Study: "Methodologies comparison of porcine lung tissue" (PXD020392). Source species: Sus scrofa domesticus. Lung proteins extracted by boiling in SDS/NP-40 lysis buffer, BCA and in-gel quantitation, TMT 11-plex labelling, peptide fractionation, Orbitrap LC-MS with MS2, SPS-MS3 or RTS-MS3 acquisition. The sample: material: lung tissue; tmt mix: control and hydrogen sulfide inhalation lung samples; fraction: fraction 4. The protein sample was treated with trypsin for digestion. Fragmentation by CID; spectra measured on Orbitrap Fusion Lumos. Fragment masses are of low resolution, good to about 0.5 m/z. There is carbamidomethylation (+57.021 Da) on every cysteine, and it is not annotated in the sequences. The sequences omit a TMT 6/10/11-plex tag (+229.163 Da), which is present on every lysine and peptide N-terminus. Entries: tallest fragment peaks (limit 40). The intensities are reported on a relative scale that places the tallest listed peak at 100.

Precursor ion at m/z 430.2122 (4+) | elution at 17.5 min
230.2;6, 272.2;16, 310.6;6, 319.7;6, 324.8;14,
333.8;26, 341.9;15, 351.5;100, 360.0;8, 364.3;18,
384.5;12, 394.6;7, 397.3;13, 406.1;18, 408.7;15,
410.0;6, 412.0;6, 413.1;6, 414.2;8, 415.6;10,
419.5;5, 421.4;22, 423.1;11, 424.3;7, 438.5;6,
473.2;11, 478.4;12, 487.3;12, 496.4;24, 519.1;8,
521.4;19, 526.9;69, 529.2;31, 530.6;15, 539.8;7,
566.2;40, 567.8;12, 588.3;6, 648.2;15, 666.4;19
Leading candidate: SPDHPLDSPHACR
Est. probability: 0.99
Close rivals: none close
Elemental formula: C69[13C]4H113N22[15N]O23S
Calculated monoisotopic mass: 1716.8205 Da
Mass error: -0.5 ppm
Cleavages seen: 8 of 12
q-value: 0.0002
Observed mass: 1716.820 Da
Order not shown by the fragments: S1-P2, L6-D7, A11-R13
Peak assignments:
272.2 → y4 2+
333.8 → b4 2+
351.5 → y9 3+
364.3 → y6 2+
406.1 → y3
414.2 → b2
478.4 → y8 2+
487.3 → b7-H2O 2+
496.4 → b7 2+
526.9 → y9 2+
529.2 → b3
539.8 → b8 2+
588.3 → b9 2+
666.4 → b4